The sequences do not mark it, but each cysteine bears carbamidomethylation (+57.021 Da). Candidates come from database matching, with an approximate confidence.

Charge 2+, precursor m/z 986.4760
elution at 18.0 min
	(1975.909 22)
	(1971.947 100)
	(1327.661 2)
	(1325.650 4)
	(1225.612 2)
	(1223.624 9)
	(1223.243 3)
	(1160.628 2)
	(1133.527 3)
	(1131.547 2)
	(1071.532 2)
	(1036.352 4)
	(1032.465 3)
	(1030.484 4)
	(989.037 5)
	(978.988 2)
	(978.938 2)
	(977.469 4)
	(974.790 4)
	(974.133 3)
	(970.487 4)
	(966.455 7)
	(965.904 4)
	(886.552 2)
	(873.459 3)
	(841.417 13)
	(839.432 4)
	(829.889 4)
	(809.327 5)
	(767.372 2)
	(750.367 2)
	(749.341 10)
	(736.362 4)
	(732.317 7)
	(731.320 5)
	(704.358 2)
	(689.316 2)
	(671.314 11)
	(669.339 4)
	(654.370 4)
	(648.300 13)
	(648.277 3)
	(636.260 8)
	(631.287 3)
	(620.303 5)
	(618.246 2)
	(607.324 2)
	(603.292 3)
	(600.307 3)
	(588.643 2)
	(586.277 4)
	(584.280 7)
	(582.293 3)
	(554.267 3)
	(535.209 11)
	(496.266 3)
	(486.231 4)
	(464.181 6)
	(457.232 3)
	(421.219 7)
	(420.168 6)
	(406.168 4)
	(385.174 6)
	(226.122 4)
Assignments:
y3	421.219
b4	464.181
b5	535.209
y4	584.280
y11-H2O++	603.292
a6	620.303
b6	648.300
y5	671.314
b7-H2O	731.320
b7-NH3	732.317
b7	749.341
y6-NH3	767.372
y7	841.417
p-H2O++	977.469
b10	1032.465
b11	1131.547
y11	1223.624
p	1971.947
Interpretation: YDGQALTPGEVGISYVM(ox)R
Confidence: confident, 99%
Modifications: oxidation on M17; Elemental formula: C86H134N22O29S; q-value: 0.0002; Source protein: Prepilin-type N-terminal cleavage/methylation domain-containing protein (Amuc_0394, B2UNC1); Protein positions: 137-154; Organism: Akkermansia muciniphila; Neutral mass: 1970.937 Da; Peptide ends: one end was not made by the enzyme

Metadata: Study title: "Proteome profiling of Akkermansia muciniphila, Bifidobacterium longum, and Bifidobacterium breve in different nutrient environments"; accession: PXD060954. The sample was taken from Akkermansia muciniphila ATCC BAA-835. Sample details: strain: ATCC BAA-835; treatment: monoculture; medium: BHI base medium; material: cell pellet; time: 24 h. Digestion was done with trypsin. Which instrument? timsTOF Pro.